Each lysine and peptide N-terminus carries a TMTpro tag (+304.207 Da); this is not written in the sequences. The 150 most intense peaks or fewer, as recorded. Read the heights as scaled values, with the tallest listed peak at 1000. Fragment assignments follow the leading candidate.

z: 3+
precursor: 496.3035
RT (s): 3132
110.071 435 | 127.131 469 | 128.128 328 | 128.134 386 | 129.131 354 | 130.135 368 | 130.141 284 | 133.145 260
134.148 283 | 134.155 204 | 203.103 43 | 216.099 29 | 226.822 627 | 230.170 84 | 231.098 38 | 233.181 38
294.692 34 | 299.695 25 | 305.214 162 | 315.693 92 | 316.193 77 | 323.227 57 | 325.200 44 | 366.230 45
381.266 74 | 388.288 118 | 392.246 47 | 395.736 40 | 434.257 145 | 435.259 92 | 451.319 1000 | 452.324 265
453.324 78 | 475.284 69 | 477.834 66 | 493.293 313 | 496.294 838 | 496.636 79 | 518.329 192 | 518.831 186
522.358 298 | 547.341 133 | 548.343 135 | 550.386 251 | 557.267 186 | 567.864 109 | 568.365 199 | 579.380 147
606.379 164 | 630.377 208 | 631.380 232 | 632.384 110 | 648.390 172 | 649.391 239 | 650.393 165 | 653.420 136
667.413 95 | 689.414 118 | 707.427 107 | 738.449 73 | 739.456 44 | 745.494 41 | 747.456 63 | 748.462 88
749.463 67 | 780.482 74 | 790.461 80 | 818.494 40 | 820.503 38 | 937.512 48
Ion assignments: y1 +K 451.319 | y2 +V 550.386 | y4 +TE 780.482 | b1 +S 392.246 | b2 +T 493.293 | b3 +L 606.379 | b4 +T 707.427 | b6 +TE 937.512 | b2-H2O 475.284 | b4-H2O 689.414 | b5-H2O 790.461 | cleaved tag 305.214 | reporter ion 127.131 | reporter ion 128.128 | reporter ion 128.134 | reporter ion 129.131 | reporter ion 130.135 | reporter ion 130.141 | reporter ion 133.145 | reporter ion 134.148 | reporter ion 134.155 | y1 M+1 452.324 | y1 M+2 453.324
Candidates, best first:
1. STLTTEVK [99%]
Chemical formula: C53[13C]14H117N11[15N]4O21
Monoisotopic mass: 1485.8900 Da
Bonds covered: 6 of 7
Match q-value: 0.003
From protein: TolB protein (Bd0632, Q6MQ52)
Location: 754-761
Measured neutral mass: 1485.889 Da
Probable co-eluting peptide: EITVASGAK (3+, m/z 495.30): y2 522.358 | b2 547.341 | y3 579.380 | b3 648.390 | b4 747.456 | b5 818.494

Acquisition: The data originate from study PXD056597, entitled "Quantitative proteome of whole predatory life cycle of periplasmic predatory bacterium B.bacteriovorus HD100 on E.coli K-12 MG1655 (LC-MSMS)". Organism: Bdellovibrio bacteriovorus HD100. The sample: strain: HD100 and K-12 MG1655; material: cell pellet; genotype: wild type; medium: Ca/HEPES buffer. The peptides come from proteins digested with trypsin. Mass spectrometer used: Orbitrap Fusion Lumos.